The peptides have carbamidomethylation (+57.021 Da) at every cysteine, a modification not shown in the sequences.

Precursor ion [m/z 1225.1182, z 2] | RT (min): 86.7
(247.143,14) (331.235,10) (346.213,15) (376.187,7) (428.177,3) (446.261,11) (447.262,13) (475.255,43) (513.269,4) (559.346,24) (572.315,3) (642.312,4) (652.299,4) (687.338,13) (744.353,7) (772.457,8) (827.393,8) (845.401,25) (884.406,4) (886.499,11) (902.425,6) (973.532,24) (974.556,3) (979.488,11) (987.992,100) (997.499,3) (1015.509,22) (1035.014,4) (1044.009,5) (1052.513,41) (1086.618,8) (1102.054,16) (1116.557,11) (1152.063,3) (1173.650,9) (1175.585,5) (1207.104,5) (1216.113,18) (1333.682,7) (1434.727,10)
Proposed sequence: VFVEPDGTGLTCSLSNNVLDAIK (0.99)
Modified residues: only the fixed ones
Chemical formula: C106H173N27O37S
Monoisotopic mass: 2448.2206 Da
Share of listed intensity explained: 94%
Cleavages seen: 18 of 22
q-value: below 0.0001
Measured neutral mass: 2448.222 Da
Fragment matches: [(247.143, "b2"), (331.235, "y3"), (346.213, "b3"), (376.187, "int FVE"), (428.177, "int PDGTG"), (446.261, "y4"), (447.262, "a4"), (475.255, "b4"), (559.346, "y5"), (687.338, "b6"), (744.353, "b7"), (772.457, "y7"), (827.393, "b8-H2O"), (845.401, "b8"), (886.499, "y8"), (902.425, "b9"), (973.532, "y9"), (979.488, "y19-NH3^2"), (987.992, "y19^2"), (997.499, "b10-H2O"), (1015.509, "b10"), (1044.009, "y20-NH3^2"), (1052.513, "y20^2"), (1086.618, "y10"), (1102.054, "y21^2"), (1116.557, "b11"), (1173.650, "y11"), (1175.585, "y22^2"), (1216.113, "p-H2O^2"), (1333.682, "y12"), (1434.727, "y13")]

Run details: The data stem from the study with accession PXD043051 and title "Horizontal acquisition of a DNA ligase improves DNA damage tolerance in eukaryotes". The sample originates from Adineta vaga. The sample: material: whole animal soluble protein extract. The enzyme used for digestion was trypsin. Measurements were performed with timsTOF Pro as the instrument.